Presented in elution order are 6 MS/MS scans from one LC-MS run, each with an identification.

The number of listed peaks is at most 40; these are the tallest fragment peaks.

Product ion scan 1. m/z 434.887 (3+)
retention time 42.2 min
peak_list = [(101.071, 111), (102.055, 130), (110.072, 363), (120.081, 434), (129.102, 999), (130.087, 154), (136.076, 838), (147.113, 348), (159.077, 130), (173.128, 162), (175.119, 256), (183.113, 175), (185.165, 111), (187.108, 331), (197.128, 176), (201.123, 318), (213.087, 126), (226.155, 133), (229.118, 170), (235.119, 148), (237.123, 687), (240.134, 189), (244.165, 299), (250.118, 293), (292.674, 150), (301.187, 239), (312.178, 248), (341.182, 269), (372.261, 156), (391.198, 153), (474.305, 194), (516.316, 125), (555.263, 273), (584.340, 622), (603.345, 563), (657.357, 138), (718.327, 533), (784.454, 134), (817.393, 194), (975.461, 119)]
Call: LDVGTVYNEHR - 99%
Protein: Dysferlin, limb girdle muscular dystrophy 2B (autosomal recessive) (dysf, A0A8C4H4J8)
Taxon: Dicentrarchus labrax
Observed mass: 1301.639 Da
Annotated peaks: 175.119 = y1+ | 312.178 = y2+ | 555.263 = y4+ | 718.327 = y5+ | 817.393 = y6+ | 975.461 = y8+ | 229.118 = b2+ | 201.123 = a2+ | 102.055 = imm. E | 110.072 = imm. H | 136.076 = imm. Y

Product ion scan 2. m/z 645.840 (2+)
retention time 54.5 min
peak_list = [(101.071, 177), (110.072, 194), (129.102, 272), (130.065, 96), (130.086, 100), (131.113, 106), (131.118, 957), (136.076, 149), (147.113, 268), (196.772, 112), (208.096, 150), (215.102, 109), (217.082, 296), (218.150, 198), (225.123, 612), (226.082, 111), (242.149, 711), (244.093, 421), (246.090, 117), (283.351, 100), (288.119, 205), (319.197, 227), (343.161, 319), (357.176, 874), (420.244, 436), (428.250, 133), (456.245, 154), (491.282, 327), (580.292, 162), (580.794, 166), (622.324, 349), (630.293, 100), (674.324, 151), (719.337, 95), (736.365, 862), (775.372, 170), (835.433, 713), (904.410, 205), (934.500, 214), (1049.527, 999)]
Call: IQDVVNMATTAK - 99%
Protein: Ubiquinone biosynthesis protein (coq9, A0A8C4GNW8)
Taxon: Dicentrarchus labrax
Observed mass: 1289.665 Da
Annotated peaks: 147.113 = y1+ | 218.150 = y2+ | 319.197 = y3+ | 420.244 = y4+ | 491.282 = y5+ | 622.324 = y6+ | 736.365 = y7+ | 835.433 = y8+ | 934.500 = y9+ | 1049.527 = y10+ | 242.149 = b2+ | 357.176 = b3+ | 456.245 = b4+ | 129.102 = y1-H2O+ | 130.086 = y1-NH3+ | 719.337 = y7-NH3+ | 580.292 = y11-H2O++ | 225.123 = b2-NH3+ | 428.250 = a4+ | 215.102 = DV internal | 244.093 = QD internal | 246.090 = NM internal | 343.161 = QDV internal | 101.071 = imm. Q | 580.794 = y11-H2O++ M+1

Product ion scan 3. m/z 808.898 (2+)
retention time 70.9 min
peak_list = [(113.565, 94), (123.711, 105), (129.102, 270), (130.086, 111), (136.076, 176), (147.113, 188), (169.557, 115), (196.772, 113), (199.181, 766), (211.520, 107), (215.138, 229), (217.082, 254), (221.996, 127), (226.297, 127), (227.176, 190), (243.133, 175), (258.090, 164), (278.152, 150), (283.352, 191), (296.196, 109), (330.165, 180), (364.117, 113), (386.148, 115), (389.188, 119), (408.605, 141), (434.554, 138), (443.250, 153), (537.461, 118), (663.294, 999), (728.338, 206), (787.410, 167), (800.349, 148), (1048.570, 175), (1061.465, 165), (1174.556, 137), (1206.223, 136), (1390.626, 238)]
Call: LISELNFHPC(+57.02)QMK - 99%
Protein: Presequence protease, mitochondrial (pitrm1, A0A8C4ICH9)
Taxon: Dicentrarchus labrax
Observed mass: 1615.781 Da
Annotated peaks: 147.113 = y1+ | 278.152 = y2+ | 663.294 = y5+ | 800.349 = y6+ | 1061.465 = y8+ | 1174.556 = y9+ | 1390.626 = y11+ | 227.176 = b2+ | 443.250 = b4+ | 129.102 = y1-H2O+ | 130.086 = y1-NH3+ | 389.188 = y3-NH3+ | 296.196 = b3-H2O+ | 199.181 = a2+ | 215.138 = EL-CO internal | 217.082 = SE internal | 243.133 = EL internal | 258.090 = PC(+57.02) internal | 330.165 = ISE internal | 386.148 = PC(+57.02)Q internal

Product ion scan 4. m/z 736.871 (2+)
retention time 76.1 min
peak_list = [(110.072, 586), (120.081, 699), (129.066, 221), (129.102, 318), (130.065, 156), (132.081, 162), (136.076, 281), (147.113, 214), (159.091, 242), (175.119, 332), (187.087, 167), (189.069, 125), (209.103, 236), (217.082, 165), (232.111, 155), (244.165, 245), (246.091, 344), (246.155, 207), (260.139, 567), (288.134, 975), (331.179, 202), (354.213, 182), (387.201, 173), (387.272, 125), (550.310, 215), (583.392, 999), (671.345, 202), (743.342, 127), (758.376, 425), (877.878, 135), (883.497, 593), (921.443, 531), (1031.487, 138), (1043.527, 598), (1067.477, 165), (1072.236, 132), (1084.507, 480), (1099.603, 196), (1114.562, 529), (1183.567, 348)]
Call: GMGLAC(+57.02)GQDPVLVR - 99%
Protein: Dihydropyrimidine dehydrogenase [NADP(+)] (dpydb, A0A8C4DAH5)
Taxon: Dicentrarchus labrax
Observed mass: 1471.727 Da
Annotated peaks: 175.119 = y1+ | 387.272 = y3+ | 583.392 = y5+ | 883.497 = y8+ | 1043.527 = y9+ | 1114.562 = y10+ | 189.069 = b2+ | 246.091 = b3+

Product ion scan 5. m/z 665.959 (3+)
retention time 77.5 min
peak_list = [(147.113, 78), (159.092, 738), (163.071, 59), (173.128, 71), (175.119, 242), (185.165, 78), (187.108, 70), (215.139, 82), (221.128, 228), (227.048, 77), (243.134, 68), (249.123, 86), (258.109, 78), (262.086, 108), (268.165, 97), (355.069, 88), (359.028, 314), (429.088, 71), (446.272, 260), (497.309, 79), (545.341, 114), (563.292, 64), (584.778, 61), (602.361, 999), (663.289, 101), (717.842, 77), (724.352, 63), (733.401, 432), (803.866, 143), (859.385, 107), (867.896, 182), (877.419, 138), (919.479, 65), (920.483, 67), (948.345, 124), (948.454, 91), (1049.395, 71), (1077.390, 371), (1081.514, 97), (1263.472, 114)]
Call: TC(+57.02)QGDRDDEWMGVSLAR - 99%
Protein: Integrin, alpha 9 (itga9, A0A8C4EHS4)
Taxon: Dicentrarchus labrax
Observed mass: 1994.855 Da
Annotated peaks: 175.119 = y1+ | 446.272 = y4+ | 545.341 = y5+ | 602.361 = y6+ | 733.401 = y7+ | 919.479 = y8+ | 717.842 = y12++ | 803.866 = y14++ | 867.896 = y15++ | 262.086 = b2+ | 948.345 = b8+ | 1077.390 = b9+ | 1263.472 = b10+ | 859.385 = y15-NH3++ | 1049.395 = a9+ | 187.108 = VS internal | 159.092 = imm. W | 920.483 = y8+ M+1

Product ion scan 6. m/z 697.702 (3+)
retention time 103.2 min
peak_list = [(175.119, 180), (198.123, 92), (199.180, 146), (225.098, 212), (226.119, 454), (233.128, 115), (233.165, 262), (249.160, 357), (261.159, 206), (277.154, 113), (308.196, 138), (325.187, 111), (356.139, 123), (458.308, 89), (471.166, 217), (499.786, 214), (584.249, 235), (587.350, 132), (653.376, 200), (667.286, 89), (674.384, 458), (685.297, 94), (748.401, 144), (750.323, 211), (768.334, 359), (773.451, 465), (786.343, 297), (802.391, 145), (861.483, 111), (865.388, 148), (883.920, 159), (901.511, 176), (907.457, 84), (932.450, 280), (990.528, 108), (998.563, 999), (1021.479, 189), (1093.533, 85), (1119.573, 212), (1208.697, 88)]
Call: SHMDITTPPLPQVSAEVLR - 99%
Protein: Constitutive coactivator of PPAR-gamma-like protein 2 (fam120c, A0A8P4GN28)
Taxon: Dicentrarchus labrax
Observed mass: 2090.084 Da
Annotated peaks: 175.119 = y1+ | 587.350 = y5+ | 674.384 = y6+ | 773.451 = y7+ | 901.511 = y8+ | 998.563 = y9+ | 499.786 = y9++ | 1208.697 = y11+ | 653.376 = y12++ | 225.098 = b2+ | 356.139 = b3+ | 471.166 = b4+ | 584.249 = b5+ | 685.297 = b6+ | 786.343 = b7+ | 1093.533 = b10+ | 667.286 = b6-H2O+ | 768.334 = b7-H2O+ | 865.388 = b8-H2O+ | 198.123 = PQ-CO internal | 226.119 = PQ internal | 308.196 = PPL internal | 325.187 = PQV internal

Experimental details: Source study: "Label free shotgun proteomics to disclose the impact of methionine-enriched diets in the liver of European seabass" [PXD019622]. The sample originates from Dicentrarchus labrax. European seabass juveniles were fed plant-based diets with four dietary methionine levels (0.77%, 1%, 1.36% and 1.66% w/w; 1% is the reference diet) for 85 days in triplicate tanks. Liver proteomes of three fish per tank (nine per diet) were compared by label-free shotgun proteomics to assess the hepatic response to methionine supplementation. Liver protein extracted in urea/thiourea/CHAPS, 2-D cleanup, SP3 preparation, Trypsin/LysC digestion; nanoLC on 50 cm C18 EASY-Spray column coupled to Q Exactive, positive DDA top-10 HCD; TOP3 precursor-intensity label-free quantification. Recorded for this sample: material: liver; time: 85 days of feeding. Protein digestion was performed with trypsin. Data acquired on Q Exactive.